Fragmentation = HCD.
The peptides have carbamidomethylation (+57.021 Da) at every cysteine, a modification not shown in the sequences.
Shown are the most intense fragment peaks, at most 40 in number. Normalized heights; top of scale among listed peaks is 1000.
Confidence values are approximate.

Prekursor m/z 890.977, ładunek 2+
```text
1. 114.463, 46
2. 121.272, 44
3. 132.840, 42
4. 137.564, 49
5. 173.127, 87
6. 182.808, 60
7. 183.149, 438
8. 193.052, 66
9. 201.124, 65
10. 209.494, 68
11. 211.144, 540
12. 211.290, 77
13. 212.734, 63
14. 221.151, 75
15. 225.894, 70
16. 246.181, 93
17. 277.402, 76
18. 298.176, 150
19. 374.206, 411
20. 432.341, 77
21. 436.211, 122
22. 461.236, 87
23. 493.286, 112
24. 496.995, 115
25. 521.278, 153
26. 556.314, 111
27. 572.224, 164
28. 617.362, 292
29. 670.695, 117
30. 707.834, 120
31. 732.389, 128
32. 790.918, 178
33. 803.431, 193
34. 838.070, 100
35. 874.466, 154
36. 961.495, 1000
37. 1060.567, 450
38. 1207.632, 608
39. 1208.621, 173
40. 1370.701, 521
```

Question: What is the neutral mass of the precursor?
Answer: 1779.939 Da = 2 × (m/z − 1.00728).

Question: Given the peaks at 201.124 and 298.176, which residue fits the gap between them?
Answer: Delta = 97.052; match: proline (P) (residue mass 97.053).

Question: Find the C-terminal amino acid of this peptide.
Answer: It is lysine (K).

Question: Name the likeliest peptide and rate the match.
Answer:
#1 SLPLYFVSAADGTNVVK 0.99

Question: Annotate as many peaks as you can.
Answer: 961.495 -> y10, 1207.632 -> y12, 211.144 -> internal LP, 1370.701 -> y13, 1060.567 -> y11, 183.149 -> internal LP-CO, 374.206 -> internal PLY, 617.362 -> y6, 803.431 -> y8, 790.918 -> y15++, 874.466 -> y9, 521.278 -> internal PLYF, 298.176 -> b3, 732.389 -> y7, 556.314 -> b5-H2O, 246.181 -> y2, 173.127 -> a2, 201.124 -> b2

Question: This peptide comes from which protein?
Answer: Rab-like protein 2A (RABL2A, Q9UBK7), residues 152 to 168 (other genes whose proteins hold it: 1).